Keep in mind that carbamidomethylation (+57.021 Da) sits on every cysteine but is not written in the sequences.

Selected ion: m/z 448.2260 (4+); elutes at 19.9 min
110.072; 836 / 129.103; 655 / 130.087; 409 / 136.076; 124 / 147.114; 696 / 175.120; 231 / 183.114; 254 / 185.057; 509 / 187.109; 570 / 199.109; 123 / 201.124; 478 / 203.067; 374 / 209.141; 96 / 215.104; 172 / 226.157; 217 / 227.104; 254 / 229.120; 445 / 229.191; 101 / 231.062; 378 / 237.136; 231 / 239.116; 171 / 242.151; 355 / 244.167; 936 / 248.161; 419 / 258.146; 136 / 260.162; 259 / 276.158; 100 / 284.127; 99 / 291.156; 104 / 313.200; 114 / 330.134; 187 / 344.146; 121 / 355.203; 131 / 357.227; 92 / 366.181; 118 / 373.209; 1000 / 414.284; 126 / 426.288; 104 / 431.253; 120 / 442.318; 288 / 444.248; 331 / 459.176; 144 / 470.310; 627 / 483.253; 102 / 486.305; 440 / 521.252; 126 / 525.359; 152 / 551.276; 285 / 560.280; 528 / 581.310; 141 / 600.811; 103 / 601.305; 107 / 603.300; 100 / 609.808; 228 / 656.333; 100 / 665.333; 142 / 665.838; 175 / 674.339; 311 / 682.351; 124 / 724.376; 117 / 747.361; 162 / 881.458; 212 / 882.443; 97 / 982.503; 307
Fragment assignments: 147.114 y1 +K; 276.158 y2 +E; 373.209 y3 +P; 187.109 y3²⁺; 444.248 y4 +A; 581.310 y5 +H; 291.156 y5²⁺; 682.351 y6 +T; 881.458 y8 +AQ; 982.503 y9 +T; 560.280 y10²⁺ +H; 609.808 y11²⁺ +V; 674.339 y12²⁺ +E; 521.252 y14³⁺ +DV; 229.120 b2 +ID; 344.146 b3 +D; 129.103 y1-H2O; 130.087 y1-NH3; 258.146 y2-H2O; 355.203 y3-H2O; 665.333 y6-NH3; 551.276 y10-H2O²⁺; 600.811 y11-H2O²⁺; 601.305 y11-NH3²⁺; 201.124 a2; 199.109 internal PE-CO; 203.067 internal DD-CO; 209.141 internal VH-CO; 215.104 internal DV; 227.104 internal PE; 231.062 internal DD; 237.136 internal VH; 239.116 internal HT; 330.134 internal DDV; 366.181 internal EVH; 459.176 internal DDVE; 110.072 imm. H
Best candidate: IDDVEVHTAQTHAPEK - 0.99
Formula: C76H120N22O28
Matched intensity: 63%
Bond coverage: 13 of 15
Cleavage: one end was not made by the enzyme

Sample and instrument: The sample comes from Homo sapiens. The digest was prepared with trypsin. MS2 spectra: HCD, acquired on Q Exactive.